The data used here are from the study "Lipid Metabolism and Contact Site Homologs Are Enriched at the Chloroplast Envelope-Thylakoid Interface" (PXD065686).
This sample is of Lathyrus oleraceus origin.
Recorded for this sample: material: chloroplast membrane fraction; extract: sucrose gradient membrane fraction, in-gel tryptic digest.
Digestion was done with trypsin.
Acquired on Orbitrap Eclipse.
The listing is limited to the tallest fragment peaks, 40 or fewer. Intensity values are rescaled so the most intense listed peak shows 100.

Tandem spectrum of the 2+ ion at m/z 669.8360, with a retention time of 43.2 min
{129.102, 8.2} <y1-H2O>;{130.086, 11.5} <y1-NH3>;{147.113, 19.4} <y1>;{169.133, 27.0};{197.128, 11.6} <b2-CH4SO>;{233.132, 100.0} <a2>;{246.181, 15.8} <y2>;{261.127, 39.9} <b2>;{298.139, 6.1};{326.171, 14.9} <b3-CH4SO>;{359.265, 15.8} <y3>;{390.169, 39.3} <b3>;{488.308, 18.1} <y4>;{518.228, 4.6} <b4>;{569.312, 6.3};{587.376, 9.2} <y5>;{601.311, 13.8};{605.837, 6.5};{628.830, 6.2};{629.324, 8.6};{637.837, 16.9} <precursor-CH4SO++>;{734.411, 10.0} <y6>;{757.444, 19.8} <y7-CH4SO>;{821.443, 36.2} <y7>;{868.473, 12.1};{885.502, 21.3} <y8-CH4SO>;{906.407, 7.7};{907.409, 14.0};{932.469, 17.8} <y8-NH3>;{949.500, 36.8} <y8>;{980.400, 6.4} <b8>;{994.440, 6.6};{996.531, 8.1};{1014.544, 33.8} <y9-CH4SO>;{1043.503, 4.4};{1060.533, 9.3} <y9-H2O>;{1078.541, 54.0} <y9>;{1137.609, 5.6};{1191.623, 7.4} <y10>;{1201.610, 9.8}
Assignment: M(ox)LEQSM(ox)VELVK
Est. probability: 99%
Elemental formula: C56H99N13O20S2; Precursor error: +0.3 ppm; Intensity explained: 80%; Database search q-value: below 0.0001; From protein: Inactive ATP-dependent zinc metalloprotease FTSHI 5 (KIW84_063900, A0A9D4WB26); Measured neutral mass: 1337.657 Da